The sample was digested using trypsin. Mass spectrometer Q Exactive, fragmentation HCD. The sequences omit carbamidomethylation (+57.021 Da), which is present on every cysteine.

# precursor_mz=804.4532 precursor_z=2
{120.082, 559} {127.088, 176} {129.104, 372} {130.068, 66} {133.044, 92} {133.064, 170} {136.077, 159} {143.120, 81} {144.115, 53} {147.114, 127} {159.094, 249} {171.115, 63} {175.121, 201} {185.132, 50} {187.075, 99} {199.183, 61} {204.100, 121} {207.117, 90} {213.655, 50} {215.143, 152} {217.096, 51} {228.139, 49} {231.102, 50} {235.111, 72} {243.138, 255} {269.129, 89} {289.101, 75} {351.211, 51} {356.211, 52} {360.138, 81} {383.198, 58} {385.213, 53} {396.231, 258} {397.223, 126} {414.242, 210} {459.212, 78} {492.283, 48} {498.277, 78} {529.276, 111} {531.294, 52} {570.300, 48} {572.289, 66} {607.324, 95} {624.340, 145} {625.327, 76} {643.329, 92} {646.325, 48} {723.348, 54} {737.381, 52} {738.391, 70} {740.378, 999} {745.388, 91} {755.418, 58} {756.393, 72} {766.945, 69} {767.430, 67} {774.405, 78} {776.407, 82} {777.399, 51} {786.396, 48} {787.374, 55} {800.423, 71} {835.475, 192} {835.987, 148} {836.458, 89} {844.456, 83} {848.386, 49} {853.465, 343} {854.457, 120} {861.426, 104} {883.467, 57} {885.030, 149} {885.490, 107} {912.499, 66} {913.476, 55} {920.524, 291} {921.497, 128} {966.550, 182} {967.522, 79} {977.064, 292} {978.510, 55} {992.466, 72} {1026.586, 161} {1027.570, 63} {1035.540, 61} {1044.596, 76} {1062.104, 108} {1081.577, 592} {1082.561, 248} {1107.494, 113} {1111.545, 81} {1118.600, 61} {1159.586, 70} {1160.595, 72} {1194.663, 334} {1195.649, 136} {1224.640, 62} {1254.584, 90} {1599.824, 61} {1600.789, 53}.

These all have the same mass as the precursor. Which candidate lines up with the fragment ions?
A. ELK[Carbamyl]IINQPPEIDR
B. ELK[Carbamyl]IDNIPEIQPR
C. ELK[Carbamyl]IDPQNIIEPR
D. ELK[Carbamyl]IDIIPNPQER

D, sequence ELK[Carbamyl]IDIIPNPQER. Matches (b and y ions) = 5 for A, 7 for B, 6 for C and 10 for D.

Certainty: probable
Ions assigned: 175.121 y1, 215.143 a2, 243.138 b2, 396.231 b3-H2O, 414.242 b3, 529.276 y4, 624.340 b5-H2O, 625.327 b5-NH3, 643.329 y5, 723.348 y6-NH3, 740.378 y6, 853.465 y7, 966.550 y8, 1081.577 y9, 1194.663 y10